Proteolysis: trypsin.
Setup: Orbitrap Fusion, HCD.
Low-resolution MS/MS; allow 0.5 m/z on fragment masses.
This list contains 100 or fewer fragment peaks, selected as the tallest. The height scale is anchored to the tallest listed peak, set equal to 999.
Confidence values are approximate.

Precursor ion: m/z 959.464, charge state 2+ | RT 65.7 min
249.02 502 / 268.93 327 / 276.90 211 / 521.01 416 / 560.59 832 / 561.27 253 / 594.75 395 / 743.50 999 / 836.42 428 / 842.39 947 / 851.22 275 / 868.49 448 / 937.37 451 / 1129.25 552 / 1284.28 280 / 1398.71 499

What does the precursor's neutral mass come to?
The m/z less the proton mass (1.00728), all multiplied by 2, is 1916.913 Da.

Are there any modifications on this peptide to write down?
None to report.

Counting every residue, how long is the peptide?
It contains 16 residues.

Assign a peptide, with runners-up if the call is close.
  LYEDLPHLFDDQGIDK, 0.99

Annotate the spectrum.
a2 249.02
b2 276.90
b4 521.01
y10(2+) 594.75
b7-NH3 851.22
b7 868.49
y8 937.37
y11 1284.28

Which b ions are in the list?
b2, b4 and b7.